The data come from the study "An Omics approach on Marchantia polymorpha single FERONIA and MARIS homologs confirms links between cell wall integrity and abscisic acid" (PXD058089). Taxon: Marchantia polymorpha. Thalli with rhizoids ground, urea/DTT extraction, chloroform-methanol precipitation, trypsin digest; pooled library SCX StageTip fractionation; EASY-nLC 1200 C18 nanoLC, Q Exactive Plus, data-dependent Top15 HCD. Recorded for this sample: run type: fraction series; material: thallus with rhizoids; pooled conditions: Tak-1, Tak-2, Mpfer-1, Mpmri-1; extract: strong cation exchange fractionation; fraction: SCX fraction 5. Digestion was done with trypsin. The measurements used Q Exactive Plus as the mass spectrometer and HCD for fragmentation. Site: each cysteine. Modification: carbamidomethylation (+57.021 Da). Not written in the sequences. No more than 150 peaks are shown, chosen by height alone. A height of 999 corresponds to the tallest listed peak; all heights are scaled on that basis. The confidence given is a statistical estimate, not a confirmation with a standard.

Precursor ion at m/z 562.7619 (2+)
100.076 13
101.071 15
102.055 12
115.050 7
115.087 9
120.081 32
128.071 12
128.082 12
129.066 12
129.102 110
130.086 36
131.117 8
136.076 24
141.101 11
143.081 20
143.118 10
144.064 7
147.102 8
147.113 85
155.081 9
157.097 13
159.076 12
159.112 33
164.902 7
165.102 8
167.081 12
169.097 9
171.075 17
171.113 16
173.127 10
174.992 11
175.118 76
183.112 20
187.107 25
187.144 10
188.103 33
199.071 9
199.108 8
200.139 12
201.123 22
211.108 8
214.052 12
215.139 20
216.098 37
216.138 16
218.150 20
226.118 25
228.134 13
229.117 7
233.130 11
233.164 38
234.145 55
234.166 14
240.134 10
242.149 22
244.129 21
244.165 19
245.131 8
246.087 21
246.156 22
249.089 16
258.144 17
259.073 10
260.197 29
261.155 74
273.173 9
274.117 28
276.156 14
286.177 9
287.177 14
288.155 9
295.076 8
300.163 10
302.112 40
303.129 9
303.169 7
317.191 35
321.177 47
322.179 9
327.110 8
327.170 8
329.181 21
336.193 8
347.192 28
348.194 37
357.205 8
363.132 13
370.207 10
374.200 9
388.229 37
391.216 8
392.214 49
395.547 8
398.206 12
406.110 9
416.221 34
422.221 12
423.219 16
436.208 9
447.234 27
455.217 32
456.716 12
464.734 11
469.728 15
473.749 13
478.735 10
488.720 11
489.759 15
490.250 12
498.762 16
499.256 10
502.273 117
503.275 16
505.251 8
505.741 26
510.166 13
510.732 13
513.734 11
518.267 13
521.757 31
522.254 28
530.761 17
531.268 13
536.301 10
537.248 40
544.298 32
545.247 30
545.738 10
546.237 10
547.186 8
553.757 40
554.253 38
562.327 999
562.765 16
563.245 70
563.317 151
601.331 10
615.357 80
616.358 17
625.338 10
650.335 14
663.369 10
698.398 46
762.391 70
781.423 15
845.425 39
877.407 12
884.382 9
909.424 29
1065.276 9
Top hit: NTM(ox)M(ox)INAAAR
Conf.: 0.99
Mods: oxidation on M3 and oxidation on M4; Elemental formula: C43H77N15O16S2; Theoretical neutral mass: 1123.5114 Da; Bonds covered: 9 of 9; Neutral mass: 1123.509 Da; Order taken from the database: none
Assignments: [(175.118, "y1"), (188.103, "a2"), (199.071, "b2-NH3"), (216.098, "b2"), (246.156, "y2"), (300.163, "y3-NH3"), (317.191, "y3"), (363.132, "b3"), (370.207, "internal INAA"), (388.229, "y4"), (423.219, "y8-CH4SO++"), (455.217, "y8++"), (502.273, "y5"), (503.275, "y5 M+1"), (505.741, "y9++"), (510.166, "b4"), (530.761, "p-CH4SO++"), (553.757, "p-H2O++"), (562.765, "p++"), (615.357, "y6"), (616.358, "y6 M+1"), (698.398, "y7-CH4SO"), (762.391, "y7"), (845.425, "y8-CH4SO"), (909.424, "y8")]